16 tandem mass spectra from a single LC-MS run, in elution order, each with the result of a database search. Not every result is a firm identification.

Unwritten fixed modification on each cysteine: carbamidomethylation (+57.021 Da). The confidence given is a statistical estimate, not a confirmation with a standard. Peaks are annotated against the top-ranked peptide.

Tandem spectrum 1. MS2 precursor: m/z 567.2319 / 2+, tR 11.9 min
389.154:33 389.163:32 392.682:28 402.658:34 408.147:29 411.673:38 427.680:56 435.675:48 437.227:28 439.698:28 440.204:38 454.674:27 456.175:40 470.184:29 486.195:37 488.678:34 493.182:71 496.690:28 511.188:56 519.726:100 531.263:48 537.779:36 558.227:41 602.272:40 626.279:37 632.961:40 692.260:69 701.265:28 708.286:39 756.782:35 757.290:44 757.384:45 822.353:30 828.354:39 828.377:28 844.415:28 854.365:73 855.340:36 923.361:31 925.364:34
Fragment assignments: 602.272 y6+, 854.365 b7+, 427.680 b7++, 531.263 b5-H3PO4+, 708.286 b6-H2O+, 923.361 b8-H2O+, 558.227 precursor-H2O++
Sequence: LNHS(ph)PPQSSS
Match probability: 45%
Runners-up: something unlisted [55%]
Neutral mass: 1132.449 Da

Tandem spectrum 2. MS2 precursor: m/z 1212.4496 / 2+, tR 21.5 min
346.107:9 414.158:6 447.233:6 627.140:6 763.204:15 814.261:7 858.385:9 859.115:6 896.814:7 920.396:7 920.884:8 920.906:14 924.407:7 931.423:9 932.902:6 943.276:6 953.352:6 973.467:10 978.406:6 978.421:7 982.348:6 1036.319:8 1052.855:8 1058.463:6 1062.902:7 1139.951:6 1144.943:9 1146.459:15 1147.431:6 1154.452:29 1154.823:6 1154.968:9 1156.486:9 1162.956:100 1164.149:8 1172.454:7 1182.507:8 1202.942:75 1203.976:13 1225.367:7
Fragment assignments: 447.233 y4+, 924.407 y9+, 920.396 y17++, 1147.431 y21++, 978.406 y10-NH3+, 1225.367 b11-NH3+, 1162.956 precursor-H3PO4++, 1202.942 precursor-H2O++, 920.906 y17++ iso1
Sequence: EGDS(ph)DRDTGNDWASSSSEANSR via the M+1 peak
Match probability: 55%
Runners-up: something unlisted [45%]
Neutral mass: 2422.885 Da (M+1 peak)

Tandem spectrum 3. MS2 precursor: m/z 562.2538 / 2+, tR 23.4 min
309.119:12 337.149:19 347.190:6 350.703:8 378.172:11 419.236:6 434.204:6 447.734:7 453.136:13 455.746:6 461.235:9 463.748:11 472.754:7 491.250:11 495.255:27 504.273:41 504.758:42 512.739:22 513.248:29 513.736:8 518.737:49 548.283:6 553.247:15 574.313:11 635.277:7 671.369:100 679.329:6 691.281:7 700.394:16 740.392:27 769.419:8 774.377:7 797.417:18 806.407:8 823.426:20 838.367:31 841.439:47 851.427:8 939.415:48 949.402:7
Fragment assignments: 347.190 y3+, 461.235 y4+, 574.313 y5+, 671.369 y6+, 838.367 y7+, 939.415 y8+, 518.737 y9++, 453.136 b4+, 740.392 y7-H3PO4+, 841.439 y8-H3PO4+, 553.247 precursor-H2O++
Sequence: SPTS(ph)PLNAEK
Match probability: 99%
Runners-up: none found
Elemental formula: C44H75N12O20P | Neutral mass: 1122.493 Da | Peptide ends: one end was not made by the enzyme | Order not fixed by the main ion series: A8-K10

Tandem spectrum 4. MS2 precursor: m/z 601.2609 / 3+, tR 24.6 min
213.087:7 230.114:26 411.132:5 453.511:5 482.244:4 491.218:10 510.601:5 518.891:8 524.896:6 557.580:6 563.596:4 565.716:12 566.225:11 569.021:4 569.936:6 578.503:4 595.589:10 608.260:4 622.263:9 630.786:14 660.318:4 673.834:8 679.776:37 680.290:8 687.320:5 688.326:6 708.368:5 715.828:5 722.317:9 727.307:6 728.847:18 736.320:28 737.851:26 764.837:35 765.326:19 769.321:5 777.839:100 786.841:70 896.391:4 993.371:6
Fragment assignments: 230.114 y2+, 411.132 b3+, 993.371 b9+, 565.716 b10++, 622.263 b11++, 679.776 b12++, 736.320 b13++, 786.841 b14++, 213.087 y2-NH3+, 630.786 b12-H3PO4++, 687.320 b13-H3PO4++, 727.307 b13-H2O++, 737.851 b14-H3PO4++, 777.839 b14-H2O++, 595.589 precursor-NH3+++
Sequence: SRS(ph)HTSEGAHLDITPN
Match probability: 40%
Runners-up: S(ph)RSHTSEGAHLDITPN [40%]; something unlisted [20%]
Localization is not certain.
Neutral mass: 1800.761 Da

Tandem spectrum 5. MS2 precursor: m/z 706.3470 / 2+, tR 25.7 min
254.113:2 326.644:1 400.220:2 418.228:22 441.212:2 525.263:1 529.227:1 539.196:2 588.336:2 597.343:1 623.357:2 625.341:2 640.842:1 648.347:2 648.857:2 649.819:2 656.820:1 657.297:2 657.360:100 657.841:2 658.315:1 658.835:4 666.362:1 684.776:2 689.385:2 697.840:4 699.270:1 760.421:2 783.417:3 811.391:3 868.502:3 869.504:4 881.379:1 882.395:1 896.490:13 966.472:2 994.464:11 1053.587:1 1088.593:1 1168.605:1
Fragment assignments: 418.228 y4+, 588.336 y6+, 689.385 y7+, 760.421 y8+, 1088.593 y11+, 539.196 b4+, 881.379 b8+, 994.464 b9+, 400.220 y4-H2O+, 441.212 b4-H3PO4+, 625.341 b6-H3PO4+, 783.417 b8-H3PO4+, 896.490 b9-H3PO4+, 966.472 a9+, 657.360 precursor-H3PO4++, 697.840 precursor-NH3++
Sequence: S(ph)RTNLATGIPSSK
Match probability: 98%
Runners-up: none found
Elemental formula: C55H99N18O23P | Neutral mass: 1410.679 Da | Peptide ends: one end was not made by the enzyme | Order not fixed by the main ion series: S1-R2, T3-N4, P10-K13

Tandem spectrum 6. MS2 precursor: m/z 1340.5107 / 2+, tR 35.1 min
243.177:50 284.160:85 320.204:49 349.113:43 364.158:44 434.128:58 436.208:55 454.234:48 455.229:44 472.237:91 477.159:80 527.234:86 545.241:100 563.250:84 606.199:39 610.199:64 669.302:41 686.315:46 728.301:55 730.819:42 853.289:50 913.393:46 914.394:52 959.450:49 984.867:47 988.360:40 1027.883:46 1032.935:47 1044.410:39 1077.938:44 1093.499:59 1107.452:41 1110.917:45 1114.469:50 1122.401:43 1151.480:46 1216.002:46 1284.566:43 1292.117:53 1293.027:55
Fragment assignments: 610.199 y5+, 853.289 y7+, 563.250 b5+, 959.450 b9+, 1122.401 y10-H3PO4+, 284.160 b3-H2O+, 545.241 b5-H2O+
Sequence: LTSCTPGLEDEKEAS(ph)ENETDMED
Match probability: 50%
Runners-up: something unlisted [50%]
Neutral mass: 2679.007 Da

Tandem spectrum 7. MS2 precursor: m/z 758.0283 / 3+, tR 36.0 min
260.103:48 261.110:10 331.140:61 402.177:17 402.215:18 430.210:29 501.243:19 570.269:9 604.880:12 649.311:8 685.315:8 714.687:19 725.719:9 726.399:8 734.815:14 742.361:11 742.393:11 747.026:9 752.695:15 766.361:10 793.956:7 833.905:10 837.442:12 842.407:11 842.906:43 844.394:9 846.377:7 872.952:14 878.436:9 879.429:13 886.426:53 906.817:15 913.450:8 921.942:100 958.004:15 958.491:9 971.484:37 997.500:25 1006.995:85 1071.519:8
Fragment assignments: 742.393 y6+, 997.500 y9+, 842.906 y15++, 886.426 y16++, 921.942 y17++, 971.484 y18++, 1006.995 y19++, 260.103 b2+, 331.140 b3+, 430.210 b4+, 501.243 b5+, 833.905 y15-H2O++, 837.442 y16-H3PO4++, 872.952 y17-H3PO4++, 958.004 y19-H3PO4++, 570.269 b6-H2O+, 402.215 a4+
Sequence: MQAVASPVRPAS(ph)PSAPLQDNR
Match probability: 90%
Runners-up: none found
Elemental formula: C92H155N30O33PS | Neutral mass: 2271.063 Da | Peptide ends: one end was not made by the enzyme | Order not fixed by the main ion series: M1-Q2, P7-S12, P13-A15, P16-R21

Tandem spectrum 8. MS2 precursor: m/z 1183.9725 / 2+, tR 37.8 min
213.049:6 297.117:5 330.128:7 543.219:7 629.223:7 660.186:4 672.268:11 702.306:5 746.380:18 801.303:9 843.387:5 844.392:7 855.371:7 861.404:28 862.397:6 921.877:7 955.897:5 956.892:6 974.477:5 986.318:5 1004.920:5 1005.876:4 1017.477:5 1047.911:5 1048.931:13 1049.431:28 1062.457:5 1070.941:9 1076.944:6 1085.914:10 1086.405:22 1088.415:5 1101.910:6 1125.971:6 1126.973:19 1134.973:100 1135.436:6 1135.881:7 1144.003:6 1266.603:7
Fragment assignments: 746.380 y6+, 861.404 y7+, 974.477 y8+, 1266.603 y10+, 986.318 b8+, 843.387 y7-H2O+, 844.392 y7-NH3+, 855.371 y14-NH3++, 955.897 y16-H3PO4++, 1048.931 y17-H3PO4++, 543.219 b5-H3PO4+, 672.268 b6-H3PO4+, 801.303 b7-H3PO4+, 1004.920 b17-H3PO4++, 1101.910 b18-H2O++, 1134.973 precursor-H3PO4++, 1049.431 y17-H3PO4++ iso1
Sequence: TAWS(ph)DEESDYEIDDRDVNK
Match probability: 60%
Runners-up: TAWSDEES(ph)DYEIDDRDVNK [40%]
Localization is not certain.
Neutral mass: 2365.930 Da

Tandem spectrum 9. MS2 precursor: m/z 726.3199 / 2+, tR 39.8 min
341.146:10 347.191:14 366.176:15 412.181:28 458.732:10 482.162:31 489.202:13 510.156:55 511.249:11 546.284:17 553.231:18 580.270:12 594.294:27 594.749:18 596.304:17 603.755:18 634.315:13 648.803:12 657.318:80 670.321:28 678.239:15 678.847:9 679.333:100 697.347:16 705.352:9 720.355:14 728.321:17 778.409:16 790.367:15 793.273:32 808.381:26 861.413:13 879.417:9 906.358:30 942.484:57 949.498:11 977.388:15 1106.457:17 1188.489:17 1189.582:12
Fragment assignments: 347.191 y3+, 546.284 y5+, 942.484 y9+, 510.156 b5+, 678.239 b7+, 793.273 b8+, 906.358 b9+, 977.388 b10+, 341.146 b4-H3PO4+, 412.181 b5-H3PO4+, 580.270 b7-H3PO4+, 808.381 b9-H3PO4+, 879.417 b10-H3PO4+, 1188.489 b12-H2O+, 482.162 a5+, 596.304 int PADIAQ
Sequence: SSS(ph)PAPADIAQTVQ
Match probability: 60%
Runners-up: S(ph)SSPAPADIAQTVQ [25%]; SS(ph)SPAPADIAQTVQ [15%]
Localization is not certain.
Neutral mass: 1450.625 Da

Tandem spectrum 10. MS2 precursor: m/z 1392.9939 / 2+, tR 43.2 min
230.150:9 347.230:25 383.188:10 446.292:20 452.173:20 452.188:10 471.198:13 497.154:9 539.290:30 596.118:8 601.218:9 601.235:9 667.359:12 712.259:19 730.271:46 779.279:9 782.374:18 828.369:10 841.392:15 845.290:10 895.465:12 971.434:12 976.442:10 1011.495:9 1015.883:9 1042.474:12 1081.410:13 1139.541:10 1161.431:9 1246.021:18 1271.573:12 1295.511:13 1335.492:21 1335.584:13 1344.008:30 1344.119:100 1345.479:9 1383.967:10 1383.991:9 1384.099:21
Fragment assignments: 539.290 y5+, 667.359 y6+, 782.374 y7+, 895.465 y8+, 1139.541 y10+, 1344.008 precursor-H3PO4++, 1383.991 precursor-H2O++
Sequence: EADIDS(ph)S(ph)DES(ph)DIEEDIDQPSAHK
Match probability: 30%
Runners-up: something unlisted [70%]
Neutral mass: 2783.973 Da

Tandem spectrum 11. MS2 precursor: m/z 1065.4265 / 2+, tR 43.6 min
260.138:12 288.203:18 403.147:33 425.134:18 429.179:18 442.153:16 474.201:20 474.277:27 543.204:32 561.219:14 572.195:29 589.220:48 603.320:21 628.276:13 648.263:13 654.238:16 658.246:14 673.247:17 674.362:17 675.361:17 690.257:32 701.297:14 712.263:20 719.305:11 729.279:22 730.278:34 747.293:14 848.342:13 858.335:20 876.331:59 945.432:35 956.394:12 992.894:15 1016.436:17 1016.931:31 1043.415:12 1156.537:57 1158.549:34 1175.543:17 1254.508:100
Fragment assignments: 288.203 y2+, 474.277 y3+, 603.320 y4+, 674.362 y5+, 956.394 y7+, 1043.415 y8+, 1254.508 y10+, 474.201 b4+, 589.220 b5+, 747.293 b7+, 876.331 b8+, 945.432 y8-H3PO4+, 1156.537 y10-H3PO4+, 658.246 b6-H2O+, 729.279 b7-H2O+, 858.335 b8-H2O+, 260.138 a2+, 848.342 a8+, 1016.436 precursor-H3PO4++, 403.147 int TGED, 1016.931 precursor-H3PO4++ iso1
Sequence: WTGEDSAEPNSDS(ph)AEWIR
Match probability: 85%
Runners-up: WTGEDSAEPNS(ph)DSAEWIR [10%]
Localization is not certain.
Elemental formula: C87H125N24O37P | Neutral mass: 2128.838 Da | Peptide ends: one end was not made by the enzyme | Order not fixed by the main ion series: W1-E4, S6-A7, P9-N10, D12-S13, I17-R18

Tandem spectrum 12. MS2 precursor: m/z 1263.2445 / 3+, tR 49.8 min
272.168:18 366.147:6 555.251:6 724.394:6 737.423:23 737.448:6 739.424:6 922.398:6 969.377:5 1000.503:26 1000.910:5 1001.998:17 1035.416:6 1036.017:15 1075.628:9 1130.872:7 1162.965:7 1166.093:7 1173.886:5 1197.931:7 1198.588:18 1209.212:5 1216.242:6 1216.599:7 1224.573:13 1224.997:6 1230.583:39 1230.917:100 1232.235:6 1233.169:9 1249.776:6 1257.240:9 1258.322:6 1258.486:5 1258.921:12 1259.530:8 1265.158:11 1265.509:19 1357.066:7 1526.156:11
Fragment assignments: no ion series assigned
Sequence: unassigned
Neutral mass: 3786.712 Da

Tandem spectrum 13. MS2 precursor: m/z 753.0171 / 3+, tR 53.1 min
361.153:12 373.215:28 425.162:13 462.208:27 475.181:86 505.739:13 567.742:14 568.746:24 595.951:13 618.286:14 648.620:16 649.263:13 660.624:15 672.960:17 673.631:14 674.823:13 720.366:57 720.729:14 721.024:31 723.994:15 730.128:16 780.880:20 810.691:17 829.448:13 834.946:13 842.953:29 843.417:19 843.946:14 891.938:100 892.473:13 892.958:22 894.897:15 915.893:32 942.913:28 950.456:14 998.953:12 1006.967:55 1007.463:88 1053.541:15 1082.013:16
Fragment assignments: 373.215 y3+, 567.742 y9++, 843.417 y14++, 891.938 y15++, 1006.967 y17++, 475.181 b4+, 942.913 b16++, 842.953 y15-H3PO4++, 780.880 b14-H3PO4++, 720.366 precursor-H3PO4+++, 425.162 int DDPP, 1007.463 y17++ iso1
Sequence: PFDDPPDLLIPDRS(ph)PEPTR
Match probability: 80%
Runners-up: something unlisted [20%]
Neutral mass: 2256.029 Da

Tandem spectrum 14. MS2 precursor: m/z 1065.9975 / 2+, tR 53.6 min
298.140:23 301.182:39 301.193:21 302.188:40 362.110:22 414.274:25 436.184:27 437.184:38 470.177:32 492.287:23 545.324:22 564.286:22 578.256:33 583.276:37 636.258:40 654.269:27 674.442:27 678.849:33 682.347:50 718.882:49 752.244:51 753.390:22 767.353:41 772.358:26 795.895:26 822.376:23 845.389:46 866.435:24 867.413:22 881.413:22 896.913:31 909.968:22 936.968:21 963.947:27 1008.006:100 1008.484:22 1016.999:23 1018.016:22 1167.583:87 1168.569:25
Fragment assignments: 1167.583 y10+, 752.244 b6+, 867.413 y15-H2O++, 362.110 b3-H2O+, 654.269 b6-H3PO4+, 767.353 b7-H3PO4+, 866.435 b8-H3PO4+, 1016.999 precursor-H3PO4++, 583.276 int PDQEL
Sequence: TT(ph)PDQELVPASEPVWERP
Match probability: 45%
Runners-up: T(ph)TPDQELVPASEPVWERP [10%]; something unlisted [45%]
Localization is not certain.
Neutral mass: 2129.980 Da

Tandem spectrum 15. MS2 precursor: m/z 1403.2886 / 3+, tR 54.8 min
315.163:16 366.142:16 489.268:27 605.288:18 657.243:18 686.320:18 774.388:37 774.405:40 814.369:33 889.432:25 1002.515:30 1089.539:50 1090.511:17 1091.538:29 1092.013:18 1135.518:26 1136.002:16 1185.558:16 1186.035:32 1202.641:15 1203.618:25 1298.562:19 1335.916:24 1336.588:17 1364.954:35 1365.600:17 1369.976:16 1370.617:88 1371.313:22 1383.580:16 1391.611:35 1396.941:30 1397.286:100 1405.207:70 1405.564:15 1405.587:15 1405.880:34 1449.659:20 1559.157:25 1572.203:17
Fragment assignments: 489.268 y4+, 774.405 y7+, 889.432 y8+, 1002.515 y9+, 1089.539 y10+, 1202.641 y11+, 1185.558 y21++, 1449.659 y26++, 315.163 b3+, 814.369 b7+, 1559.157 b27++, 1369.976 precursor-H3PO4+++, 1396.941 precursor-NH3+++, 1397.286 precursor-NH3+++ iso1
Sequence: NSIQNQESYEDGPCTITSNKNS(ph)DNNLLSLDGLDNEVK via the M+2 peak
Match probability: 30%
Runners-up: NSIQNQESYEDGPCTITS(ph)NKNSDNNLLSLDGLDNEVK via the M+2 peak [25%]; NSIQNQESYEDGPCTIT(ph)SNKNSDNNLLSLDGLDNEVK via the M+2 peak [10%]; NSIQNQESYEDGPCT(ph)ITSNKNSDNNLLSLDGLDNEVK via the M+2 peak [5%]; something unlisted [30%]
Localization is not certain.
Neutral mass: 4206.844 Da (M+2 peak)

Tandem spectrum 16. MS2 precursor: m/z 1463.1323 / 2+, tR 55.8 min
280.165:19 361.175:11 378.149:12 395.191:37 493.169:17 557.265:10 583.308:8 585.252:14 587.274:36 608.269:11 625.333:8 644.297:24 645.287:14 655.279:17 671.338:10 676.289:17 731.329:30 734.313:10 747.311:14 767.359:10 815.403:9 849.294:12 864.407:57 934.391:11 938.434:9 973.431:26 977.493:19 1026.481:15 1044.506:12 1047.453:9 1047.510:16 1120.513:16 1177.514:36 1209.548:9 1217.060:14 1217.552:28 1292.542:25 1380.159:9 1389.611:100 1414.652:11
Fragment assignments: 587.274 y5+, 644.297 y6+, 731.329 y7+, 973.431 y10+, 1120.513 y11+, 1177.514 y12+, 1292.542 y13+, 1389.611 y14+, 1217.060 y24++, 378.149 b3+, 493.169 b4+, 849.294 b8+, 280.165 b3-H3PO4+, 395.191 b4-H3PO4+, 864.407 b9-H3PO4+, 977.493 b10-H3PO4+, 583.308 int PDSGLL, 1217.552 y24++ iso1
Sequence: S(ph)PLDPDSGLLSCTLPN(deam)GFGGQSGPEGER
Match probability: 90%
Runners-up: none found
Elemental formula: C119H186N33O49PS | Neutral mass: 2924.250 Da | Order not fixed by the main ion series: S1-L3, P5-G8, L9-L14, G19-Q21, P24-R28

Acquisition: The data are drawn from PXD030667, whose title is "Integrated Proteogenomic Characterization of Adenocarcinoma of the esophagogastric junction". Sample source (organism): Homo sapiens. Digestion was done with trypsin. Instrument = autoflex.